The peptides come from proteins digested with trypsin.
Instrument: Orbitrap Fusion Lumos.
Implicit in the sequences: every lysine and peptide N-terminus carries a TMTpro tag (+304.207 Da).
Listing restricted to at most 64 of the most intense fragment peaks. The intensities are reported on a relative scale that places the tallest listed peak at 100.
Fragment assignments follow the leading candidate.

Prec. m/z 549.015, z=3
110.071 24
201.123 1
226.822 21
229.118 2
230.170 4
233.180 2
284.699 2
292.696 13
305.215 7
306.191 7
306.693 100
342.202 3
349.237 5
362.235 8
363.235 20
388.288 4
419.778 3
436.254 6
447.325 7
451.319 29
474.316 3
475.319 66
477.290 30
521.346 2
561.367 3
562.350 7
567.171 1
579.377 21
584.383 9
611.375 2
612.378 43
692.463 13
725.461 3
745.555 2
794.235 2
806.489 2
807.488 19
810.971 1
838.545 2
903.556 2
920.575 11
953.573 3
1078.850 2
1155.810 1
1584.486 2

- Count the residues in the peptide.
  Residue count: 9.

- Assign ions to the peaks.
  y1	451.319
y2	579.377
y3	692.463
y4	807.488
y5	920.575
b1	362.235
b2	475.319
b3	612.378
b3^2	306.693
b4	725.461
b4^2	363.235
b5	838.545
b5^2	419.778
b6	953.573
b6^2	477.290
y2-H2O	561.367
y2-NH3	562.350
a2	447.325
a3	584.383
internal ID-CO	201.123
internal ID	229.118
internal IID	342.202
imm(H)	110.071
intact tag	305.215

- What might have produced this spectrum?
  GIHIIDLQK (very high)